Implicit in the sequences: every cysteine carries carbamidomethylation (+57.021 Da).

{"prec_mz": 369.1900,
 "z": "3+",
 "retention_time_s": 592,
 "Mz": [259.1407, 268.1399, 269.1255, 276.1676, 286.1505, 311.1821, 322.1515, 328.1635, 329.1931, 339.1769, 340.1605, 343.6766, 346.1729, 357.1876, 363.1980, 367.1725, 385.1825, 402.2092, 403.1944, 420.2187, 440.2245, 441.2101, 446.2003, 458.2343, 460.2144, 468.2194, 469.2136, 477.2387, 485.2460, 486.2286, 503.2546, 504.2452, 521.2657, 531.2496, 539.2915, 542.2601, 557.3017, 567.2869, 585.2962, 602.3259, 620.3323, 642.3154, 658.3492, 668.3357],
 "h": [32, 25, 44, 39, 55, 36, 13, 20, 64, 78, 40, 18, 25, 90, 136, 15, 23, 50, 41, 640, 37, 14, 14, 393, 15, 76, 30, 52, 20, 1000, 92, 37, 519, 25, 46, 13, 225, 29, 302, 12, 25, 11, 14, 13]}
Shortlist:
1) ERAEVTGSTR, probability 99%
Modifications: none; Chemical formula: C43H76N16O18; Explained intensity: 91%; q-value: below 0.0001; Measured neutral mass: 1104.548 Da
Fragment annotation:
b(4)	486.23
y(4)	420.22
y(5)	521.27
a(4)	458.23
b(5)	585.30
a(5)	557.30
y(3)	363.20
y(5)-H2O	503.25
b(3)	357.19
b(3)-H2O	339.18
b(4)-H2O	468.22
a(3)	329.19
b(2)	286.15
y(4)-H2O	402.21
b(2)-NH3	269.13
y(4)-NH3	403.19
b(3)-NH3	340.16
y(2)	276.17
y(5)-NH3	504.25
y(2)-NH3	259.14
b(5)-H2O	567.29
b(2)-H2O	268.14
y(3)-NH3	346.17
y(6)	620.33
b(6)^2+	343.68
b(6)-H2O	668.34
y(6)-H2O	602.33

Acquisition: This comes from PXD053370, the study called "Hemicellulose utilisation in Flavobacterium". The sample analysed here came from Flavobacterium sp. F52. Experimental condition: strain: DSM2064 (UW101); material: whole cells; medium: minimal A medium with glucose. Digestion protease: trypsin. Tandem mass spectra were obtained on Orbitrap Fusion.